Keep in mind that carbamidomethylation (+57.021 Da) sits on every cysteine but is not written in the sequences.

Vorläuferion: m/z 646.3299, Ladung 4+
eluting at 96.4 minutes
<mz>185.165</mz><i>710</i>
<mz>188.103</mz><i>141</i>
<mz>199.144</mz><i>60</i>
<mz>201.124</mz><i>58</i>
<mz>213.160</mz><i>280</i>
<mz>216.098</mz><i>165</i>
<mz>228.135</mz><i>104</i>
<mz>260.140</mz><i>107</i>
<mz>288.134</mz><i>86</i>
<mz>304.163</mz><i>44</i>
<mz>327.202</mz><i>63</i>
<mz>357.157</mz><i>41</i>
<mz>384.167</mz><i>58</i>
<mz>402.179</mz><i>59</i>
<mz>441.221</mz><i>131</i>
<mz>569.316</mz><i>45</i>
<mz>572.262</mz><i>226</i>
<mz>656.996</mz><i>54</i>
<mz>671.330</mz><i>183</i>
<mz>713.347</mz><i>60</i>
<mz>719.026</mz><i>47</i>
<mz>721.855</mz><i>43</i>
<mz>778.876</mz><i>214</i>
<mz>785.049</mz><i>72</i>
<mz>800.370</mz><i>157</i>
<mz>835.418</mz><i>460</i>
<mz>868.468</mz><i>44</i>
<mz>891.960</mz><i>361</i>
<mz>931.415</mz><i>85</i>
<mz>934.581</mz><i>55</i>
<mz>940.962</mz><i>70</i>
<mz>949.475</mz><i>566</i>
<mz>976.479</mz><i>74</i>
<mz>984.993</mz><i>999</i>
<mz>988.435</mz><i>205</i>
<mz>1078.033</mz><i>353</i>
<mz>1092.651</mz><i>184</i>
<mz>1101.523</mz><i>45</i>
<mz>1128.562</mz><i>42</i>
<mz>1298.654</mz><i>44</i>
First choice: VLNTWADIINRANLGMEVMHER
Confidence: near certain
Next best: none in contention
Mods: none | Formula: C111H180N34O33S2 | Bonds covered: 16 of 21 | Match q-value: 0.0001 | From protein: Photosystem II protein D1 (psbA, P07753) | Protein's organism: Chlamydomonas reinhardtii | Neutral mass: 2581.290 Da | Residues the ladder does not order: V1-L2, D7-I8, R11-N13, E21-R22
Labelled peaks: [(304.163, "y2"), (441.221, "y3"), (572.262, "y4"), (671.330, "y5"), (800.370, "y6"), (931.415, "y7"), (988.435, "y8"), (1101.523, "y9"), (721.855, "y12 2+"), (778.876, "y13 2+"), (835.418, "y14 2+"), (949.475, "y16 2+"), (984.993, "y17 2+"), (656.996, "y17 3+"), (1078.033, "y18 2+"), (719.026, "y18 3+"), (1128.562, "y19 2+"), (213.160, "b2"), (327.202, "b3"), (713.347, "y12-NH3 2+"), (940.962, "y16-NH3 2+"), (976.479, "y17-NH3 2+"), (185.165, "a2"), (188.103, "int NT-CO"), (216.098, "int NT"), (228.135, "int LN"), (260.140, "int TW-CO"), (288.134, "int TW"), (384.167, "int NTW-H2O"), (402.179, "int NTW")]

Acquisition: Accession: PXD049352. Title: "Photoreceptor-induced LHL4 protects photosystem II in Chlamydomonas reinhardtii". organism=Chlamydomonas reinhardtii. The study examines how the LHC-like protein LHL4, induced by UV-B and blue light photoreceptor signalling in Chlamydomonas reinhardtii, protects photosystem II under light stress. Crosslinking mass spectrometry was applied to LHL4-containing blue native gel bands from thylakoids to map its interaction with monomeric photosystem II core complexes. Proteins were subjected to digestion with trypsin. Instrument: Orbitrap Exploris 480.